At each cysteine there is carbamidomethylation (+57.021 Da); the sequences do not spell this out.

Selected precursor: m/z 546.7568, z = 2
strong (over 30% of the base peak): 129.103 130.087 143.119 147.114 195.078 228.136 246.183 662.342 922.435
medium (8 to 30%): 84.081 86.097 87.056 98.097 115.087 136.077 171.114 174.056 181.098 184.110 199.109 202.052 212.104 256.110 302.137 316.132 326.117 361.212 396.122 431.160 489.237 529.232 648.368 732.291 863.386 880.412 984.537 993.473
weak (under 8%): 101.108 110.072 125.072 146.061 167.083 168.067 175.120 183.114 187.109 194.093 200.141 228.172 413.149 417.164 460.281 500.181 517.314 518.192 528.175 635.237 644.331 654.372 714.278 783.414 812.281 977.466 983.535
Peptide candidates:
* (ac)-GM(ox)RNSQN(deam)VK, 0.95
Modified residues: acetylation on the N-terminus, oxidation on M2 and deamidation on N7
Theoretical neutral mass: 1091.5030 Da
Precursor error: -3.6 ppm
Measured neutral mass: 1091.499 Da
Order taken from the database: M2-Q6
Assigned peaks:
ion	m/z
K-NH3 immonium	84.081
N immonium	87.056
K immonium	101.108
y1-H2O	129.103
y1-NH3	130.087
y1	147.114
y2-H2O	228.172
y2	246.183
y3	361.212
y8	993.473

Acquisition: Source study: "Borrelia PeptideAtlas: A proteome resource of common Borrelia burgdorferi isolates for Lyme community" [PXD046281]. The sample under study is from Borreliella burgdorferi. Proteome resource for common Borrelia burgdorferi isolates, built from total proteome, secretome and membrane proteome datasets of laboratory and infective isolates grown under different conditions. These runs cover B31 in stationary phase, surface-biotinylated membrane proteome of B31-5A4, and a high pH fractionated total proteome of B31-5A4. The sample: run type: fraction series; strain: B31-5A4; extract: total proteome, high pH reversed-phase fractionation; fraction: fraction 10.